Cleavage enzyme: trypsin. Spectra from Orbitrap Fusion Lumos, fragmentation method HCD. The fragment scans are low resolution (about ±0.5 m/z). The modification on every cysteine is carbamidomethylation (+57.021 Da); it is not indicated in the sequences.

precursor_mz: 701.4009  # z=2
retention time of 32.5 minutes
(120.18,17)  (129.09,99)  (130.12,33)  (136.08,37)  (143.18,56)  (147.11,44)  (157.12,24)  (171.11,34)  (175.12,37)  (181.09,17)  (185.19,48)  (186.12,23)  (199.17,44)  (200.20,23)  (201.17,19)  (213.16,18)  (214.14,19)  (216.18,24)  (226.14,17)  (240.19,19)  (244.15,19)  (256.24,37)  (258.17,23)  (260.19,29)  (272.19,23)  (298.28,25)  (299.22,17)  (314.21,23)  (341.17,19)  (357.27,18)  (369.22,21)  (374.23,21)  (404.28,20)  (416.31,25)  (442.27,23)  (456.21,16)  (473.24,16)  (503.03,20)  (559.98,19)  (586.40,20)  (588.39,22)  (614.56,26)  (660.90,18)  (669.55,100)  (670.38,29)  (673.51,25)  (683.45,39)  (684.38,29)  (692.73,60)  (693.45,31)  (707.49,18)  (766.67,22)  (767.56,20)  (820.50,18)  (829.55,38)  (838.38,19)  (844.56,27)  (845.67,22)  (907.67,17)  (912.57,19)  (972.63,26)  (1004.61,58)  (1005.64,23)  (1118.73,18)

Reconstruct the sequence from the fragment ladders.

Precursor record: m/z 701.4009 | charge 2+ | neutral mass 1400.787 Da.

The y ladder begins at 19.018 (water plus a proton) and is read from the C-terminus:
y1 147.11: +128.09 = K/Q
y2 260.19: +113.08 = L/I
y3 374.23: +114.04 = N
y4 473.24: +99.01 = V
y5 586.40: +113.16 = L/I
y7 844.56: +258.16 = a mass that would fit E + E
y8 972.63: +128.07 = K/Q
Interval from the last y ion to the full peptide (MH+): 429.16 = a gap, not read here

Reading, N- to C-terminus: [429.16](K/Q)[258.16]LVNL(K/Q) (unresolved stretches are given as masses). I and L are not distinguished.

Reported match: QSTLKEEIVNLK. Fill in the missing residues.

QSTL accounts for the 429.16 gap (calc. 429.222).
EE accounts for the 258.16 gap (calc. 258.085).
The whole peptide comes to 1400.787 Da, against 1400.787 measured.

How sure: almost certain
Ion assignments: {"129.09": "y1-18", "147.11": "y1", "199.17": "b2-17", "216.18": "b2", "260.19": "y2", "357.27": "y3-17", "374.23": "y3", "473.24": "y4", "586.40": "y5", "692.73": "parent-18^2", "844.56": "y7", "912.57": "b8-17", "972.63": "y8"}